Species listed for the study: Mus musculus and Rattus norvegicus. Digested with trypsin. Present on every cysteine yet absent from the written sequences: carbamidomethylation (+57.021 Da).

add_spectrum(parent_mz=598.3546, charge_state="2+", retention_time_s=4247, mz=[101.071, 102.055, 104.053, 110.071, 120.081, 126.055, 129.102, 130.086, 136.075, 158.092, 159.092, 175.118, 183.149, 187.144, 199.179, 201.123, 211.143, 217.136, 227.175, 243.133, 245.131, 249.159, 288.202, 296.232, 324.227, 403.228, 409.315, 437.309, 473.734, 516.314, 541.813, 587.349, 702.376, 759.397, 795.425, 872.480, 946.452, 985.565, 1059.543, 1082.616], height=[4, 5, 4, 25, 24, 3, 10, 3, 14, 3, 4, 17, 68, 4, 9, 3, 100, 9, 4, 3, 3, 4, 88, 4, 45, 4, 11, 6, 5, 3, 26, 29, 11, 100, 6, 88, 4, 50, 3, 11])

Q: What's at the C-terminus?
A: Residue: arginine (R).

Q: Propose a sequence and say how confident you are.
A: LPLIGDAIDLR, probability 99%

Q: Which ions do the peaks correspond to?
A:
- y1-NH3, 158.09
- y1, 175.12
- a2, 183.15
- internal-LI-CO, 199.18
- b2, 211.14
- internal-LI, 227.18
- y2, 288.20
- a3, 296.23
- b3, 324.23
- y3, 403.23
- a4, 409.32
- b4, 437.31
- y4, 516.31
- y10^2, 541.81
- y5, 587.35
- y6, 702.38
- y7, 759.40
- y8, 872.48
- y9, 985.57
- y10, 1082.62